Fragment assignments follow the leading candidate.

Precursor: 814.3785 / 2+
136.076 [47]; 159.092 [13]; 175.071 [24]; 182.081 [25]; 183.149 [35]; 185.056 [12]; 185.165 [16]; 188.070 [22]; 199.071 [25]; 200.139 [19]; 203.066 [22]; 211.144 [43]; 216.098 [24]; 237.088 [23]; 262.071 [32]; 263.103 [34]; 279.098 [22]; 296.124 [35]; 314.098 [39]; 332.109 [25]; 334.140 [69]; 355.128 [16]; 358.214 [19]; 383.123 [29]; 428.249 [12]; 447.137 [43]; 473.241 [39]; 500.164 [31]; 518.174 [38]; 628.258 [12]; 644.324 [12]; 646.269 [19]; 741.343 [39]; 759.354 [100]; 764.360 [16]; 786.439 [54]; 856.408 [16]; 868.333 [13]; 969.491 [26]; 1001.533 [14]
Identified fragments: 136.076 (imm(Y)); 175.071 (a2); 182.081 (y1); 183.149 (internal LP-28); 185.056 (b2-18); 200.139 (internal AK); 203.066 (b2); 211.144 (internal LP); 216.098 (internal TN); 263.103 (internal FD); 279.098 (y2-17); 296.124 (y2); 314.098 (b3-18); 332.109 (b3); 358.214 (internal PIF); 428.249 (internal DAKL); 447.137 (b4); 473.241 (internal PIFD); 500.164 (b5-18); 518.174 (b5); 628.258 (b6-18); 646.269 (b6); 741.343 (b7-18); 759.354 (b7); 856.408 (b8); 969.491 (b9)
Top candidate: DSEDAKLPIFDTNY 99%
Modified residues: none; Monoisotopic mass: 1626.7413 Da; Share of listed intensity explained: 70%; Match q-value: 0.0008; From protein: Mitochondrial Ribosomal Protein, Small (mrps-30, O61818); Protein positions: 308-321; Taxon: Caenorhabditis elegans; Neutral mass: 1626.742 Da

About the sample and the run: Taxonomy: Caenorhabditis elegans. Recorded for this sample: strain: syp-4::ha(ie29); gfp::cosa-1(meIs8); genotype: HA-tagged SYP-4, GFP-tagged COSA-1; material: meiotic nuclei from germline; time: young adult (48 hours after L1); medium: peptone-enriched nematode growth medium with E. coli OP50; treatment: bait: anti-HA antibody (SYP-4::HA); extract: anti-HA immunoprecipitation, in-gel digestion. The digest was prepared with chymotrypsin.